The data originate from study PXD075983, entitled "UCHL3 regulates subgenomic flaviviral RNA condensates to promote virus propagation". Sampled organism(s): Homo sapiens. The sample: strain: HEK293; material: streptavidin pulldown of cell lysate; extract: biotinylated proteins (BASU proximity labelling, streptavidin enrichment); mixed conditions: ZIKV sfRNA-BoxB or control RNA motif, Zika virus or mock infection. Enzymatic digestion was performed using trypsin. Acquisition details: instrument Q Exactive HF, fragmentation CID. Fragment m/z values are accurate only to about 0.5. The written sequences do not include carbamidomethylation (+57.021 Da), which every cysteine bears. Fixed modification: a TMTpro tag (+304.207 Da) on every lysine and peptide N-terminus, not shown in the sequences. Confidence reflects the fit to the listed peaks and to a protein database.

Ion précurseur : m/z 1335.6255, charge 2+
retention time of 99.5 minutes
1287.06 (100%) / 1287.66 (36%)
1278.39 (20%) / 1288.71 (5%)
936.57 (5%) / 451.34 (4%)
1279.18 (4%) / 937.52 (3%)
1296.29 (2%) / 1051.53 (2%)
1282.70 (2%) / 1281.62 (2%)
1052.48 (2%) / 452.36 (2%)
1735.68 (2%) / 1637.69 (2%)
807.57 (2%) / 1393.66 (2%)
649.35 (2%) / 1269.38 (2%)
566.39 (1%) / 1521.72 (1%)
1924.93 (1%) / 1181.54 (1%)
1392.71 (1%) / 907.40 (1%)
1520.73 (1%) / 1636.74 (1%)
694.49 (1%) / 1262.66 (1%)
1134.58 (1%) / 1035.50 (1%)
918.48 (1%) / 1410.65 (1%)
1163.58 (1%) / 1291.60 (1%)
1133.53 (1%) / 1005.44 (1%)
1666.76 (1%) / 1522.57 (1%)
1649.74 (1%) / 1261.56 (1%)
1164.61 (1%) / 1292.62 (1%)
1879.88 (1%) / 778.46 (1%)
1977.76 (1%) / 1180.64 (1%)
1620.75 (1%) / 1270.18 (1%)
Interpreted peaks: 451.34 (y1); 566.39 (y2); 694.49 (y3); 807.57 (y4); 936.57 (y5); 1051.53 (y6); 1180.64 (y7); 1281.62 (y8); 452.36 (b1); 649.35 (b3-98); 778.46 (b4-98); 907.40 (b5-98); 1035.50 (b6-98); 1163.58 (b7-98); 1291.60 (b8-98); 1392.71 (b9-98); 1521.72 (b10-98); 1636.74 (b11-98); 1287.06 (prec-98(2+)); 937.52 (y5 M+1); 1164.61 (b7-98 M+1); 1292.62 (b8-98 M+1); 1522.57 (b10-98 M+1)
Candidate: FQS[+79.9663]EEQQQTEDELQDK
Estimated confidence: 95%
Also possible: -
Calculated monoisotopic mass: 2669.2355 Da; Protein: Beta-casein (CSN2, P02666); Location: 48-63; Organism: Bos taurus; Precursor neutral mass: 2669.236 Da; Residues the ladder does not order: Q2-Q8